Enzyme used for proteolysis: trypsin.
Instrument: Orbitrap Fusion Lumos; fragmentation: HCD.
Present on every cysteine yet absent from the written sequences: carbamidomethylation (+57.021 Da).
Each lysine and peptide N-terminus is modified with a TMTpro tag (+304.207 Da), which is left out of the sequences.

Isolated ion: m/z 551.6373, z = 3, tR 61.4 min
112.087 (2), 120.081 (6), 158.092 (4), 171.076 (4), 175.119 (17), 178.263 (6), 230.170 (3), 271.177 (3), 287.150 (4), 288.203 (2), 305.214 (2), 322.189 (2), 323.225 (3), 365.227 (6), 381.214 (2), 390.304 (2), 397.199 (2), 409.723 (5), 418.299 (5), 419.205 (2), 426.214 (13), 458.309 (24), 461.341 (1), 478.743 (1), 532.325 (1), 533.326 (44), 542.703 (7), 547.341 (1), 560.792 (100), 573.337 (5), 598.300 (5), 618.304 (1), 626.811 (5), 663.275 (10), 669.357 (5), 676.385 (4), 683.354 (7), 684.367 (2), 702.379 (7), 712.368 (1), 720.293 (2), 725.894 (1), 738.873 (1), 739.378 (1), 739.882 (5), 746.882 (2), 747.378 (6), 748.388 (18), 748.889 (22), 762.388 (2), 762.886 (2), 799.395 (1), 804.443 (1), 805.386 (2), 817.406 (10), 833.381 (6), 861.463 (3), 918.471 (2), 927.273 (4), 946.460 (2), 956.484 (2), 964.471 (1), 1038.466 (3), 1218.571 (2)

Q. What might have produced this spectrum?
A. IDFRDEDGLLR, probability 0.99

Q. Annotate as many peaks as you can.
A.
175.119  y1+
288.203  y2+
458.309  y4+
573.337  y5+
702.379  y6+
817.406  y7+
560.792  y9++
618.304  y10++
418.299  b1+
533.326  b2+
598.300  b7++
626.811  b8++
683.354  b9++
158.092  y1-NH3+
271.177  y2-NH3+
684.367  y6-H2O+
799.395  y7-H2O+
956.484  y8-NH3+
478.743  y8-NH3++
1218.571  y10-NH3+
390.304  a1+
419.205  internal DFR
112.087  R-NH3 immonium
120.081  F immonium
305.214  cleaved tag

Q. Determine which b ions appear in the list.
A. b1, b2, b7, b8 and b9.

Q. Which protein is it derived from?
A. Citramalyl-CoA lyase, mitochondrial (Clybl, Q8R4N0), residues 244 to 254; it is shared, with other genes numbering 1.

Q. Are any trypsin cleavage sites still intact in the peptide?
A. Uncut after R4; total 1.

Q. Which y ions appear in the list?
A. y1, y2, y4, y5, y6, y7, y9 and y10.